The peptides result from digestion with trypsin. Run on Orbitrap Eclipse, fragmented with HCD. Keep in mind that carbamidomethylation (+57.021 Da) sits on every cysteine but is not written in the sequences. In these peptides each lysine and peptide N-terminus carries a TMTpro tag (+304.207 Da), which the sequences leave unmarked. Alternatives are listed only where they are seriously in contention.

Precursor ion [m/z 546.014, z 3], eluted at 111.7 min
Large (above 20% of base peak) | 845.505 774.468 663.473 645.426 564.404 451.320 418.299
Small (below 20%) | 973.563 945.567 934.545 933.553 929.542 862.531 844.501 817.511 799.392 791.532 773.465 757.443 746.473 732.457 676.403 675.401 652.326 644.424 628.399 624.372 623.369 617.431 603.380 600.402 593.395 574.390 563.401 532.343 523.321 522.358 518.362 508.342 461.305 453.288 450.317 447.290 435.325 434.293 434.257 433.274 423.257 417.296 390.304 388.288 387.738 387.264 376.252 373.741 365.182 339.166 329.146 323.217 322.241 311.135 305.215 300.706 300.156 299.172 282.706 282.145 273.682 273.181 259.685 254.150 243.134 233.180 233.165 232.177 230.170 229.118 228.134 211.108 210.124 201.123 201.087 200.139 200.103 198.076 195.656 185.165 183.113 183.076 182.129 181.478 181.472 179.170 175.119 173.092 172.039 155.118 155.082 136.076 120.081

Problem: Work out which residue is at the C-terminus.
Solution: K, that is, lysine.

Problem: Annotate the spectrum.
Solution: 451.32: y1 +K | 564.40: y2 +L | 282.71: y2^2 | 663.47: y3 +V | 791.53: y4 +Q | 418.30: b1 +L | 645.43: b3 +QV | 774.47: b4 +E | 845.51: b5 +A | 973.56: b6 +Q | 434.29: y1-NH3 | 628.40: b3-NH3 | 757.44: b4-NH3 | 390.30: a1 | 518.36: a2 | 617.43: a3 | 746.47: a4 | 817.51: a5 | 945.57: a6 | 173.09: int(EA-CO) | 183.08: int(EA-H2O) | 200.10: int(AQ) | 200.14: int(QV-CO) | 201.09: int(EA) | 201.12: int(VE-CO) | 211.11: int(VE-H2O) | 228.13: int(QV) | 229.12: int(VE) | 282.15: int(VEA-H2O) | 299.17: int(AQV) | 300.16: int(VEA) | 311.14: int(EAQ-H2O) | 329.15: int(EAQ) | 305.22: tag ion

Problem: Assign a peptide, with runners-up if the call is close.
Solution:
- LQVEAQVLK: 99%